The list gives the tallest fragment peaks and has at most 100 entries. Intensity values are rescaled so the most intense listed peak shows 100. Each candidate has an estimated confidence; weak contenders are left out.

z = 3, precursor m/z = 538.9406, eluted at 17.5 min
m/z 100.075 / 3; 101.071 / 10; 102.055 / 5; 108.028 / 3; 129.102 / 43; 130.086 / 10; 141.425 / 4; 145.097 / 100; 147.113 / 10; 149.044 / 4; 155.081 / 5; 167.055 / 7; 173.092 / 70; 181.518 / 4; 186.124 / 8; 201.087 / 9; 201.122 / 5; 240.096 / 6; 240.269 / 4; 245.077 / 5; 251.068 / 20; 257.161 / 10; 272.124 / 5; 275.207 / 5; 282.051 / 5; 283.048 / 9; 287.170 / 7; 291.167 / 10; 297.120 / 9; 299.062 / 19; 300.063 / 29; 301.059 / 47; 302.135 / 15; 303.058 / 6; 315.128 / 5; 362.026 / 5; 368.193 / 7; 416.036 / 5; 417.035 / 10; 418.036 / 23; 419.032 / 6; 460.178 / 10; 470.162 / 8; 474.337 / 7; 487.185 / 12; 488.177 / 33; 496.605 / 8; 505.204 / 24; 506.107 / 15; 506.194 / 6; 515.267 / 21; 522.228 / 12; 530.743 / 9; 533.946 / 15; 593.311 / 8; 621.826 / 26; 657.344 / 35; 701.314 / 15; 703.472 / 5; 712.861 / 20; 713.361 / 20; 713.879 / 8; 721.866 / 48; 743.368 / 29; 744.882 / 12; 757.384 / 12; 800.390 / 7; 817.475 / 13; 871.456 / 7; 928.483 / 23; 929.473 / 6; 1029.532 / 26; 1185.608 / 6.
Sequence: TAEAGGVTGKGQD(-18.01)GIGSK, moderate, 80%
Matched peaks:
* 101.071 = Imm-Q
* 102.055 = Imm-E
* 129.102 = y1-H2O
* 130.086 = y1-NH3
* 145.097 = a2
* 147.113 = y1
* 155.081 = b2-H2O
* 173.092 = b2
* 186.124 = int. GK
* 201.087 = int. AE
* 201.122 = int. VT
* 272.124 = int. AEA
* 287.170 = int. TGK
* 291.167 = y3
* 302.135 = b3
* 315.128 = int. EAGG
* 515.267 = y11 2+
* 593.311 = y13 2+
* 621.826 = y14 2+
* 657.344 = y15 2+
* 712.861 = y16-H2O 2+
* 713.361 = y16-H2O 2+ 13C
* 721.866 = y16 2+
* 743.368 = y8
* 757.384 = y17 2+
* 871.456 = y9
* 928.483 = y10
* 929.473 = b11
* 1029.532 = y11

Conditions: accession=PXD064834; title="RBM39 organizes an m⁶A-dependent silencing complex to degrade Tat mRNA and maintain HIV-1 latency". Species: Homo sapiens. Experimental condition: strain: J-Lat 10.6 (latently HIV-1-infected Jurkat); material: cell lysate; extract: RNA pull-down eluate. The protease here was trypsin. Tandem mass spectra were obtained on Orbitrap Fusion Lumos by means of HCD fragmentation.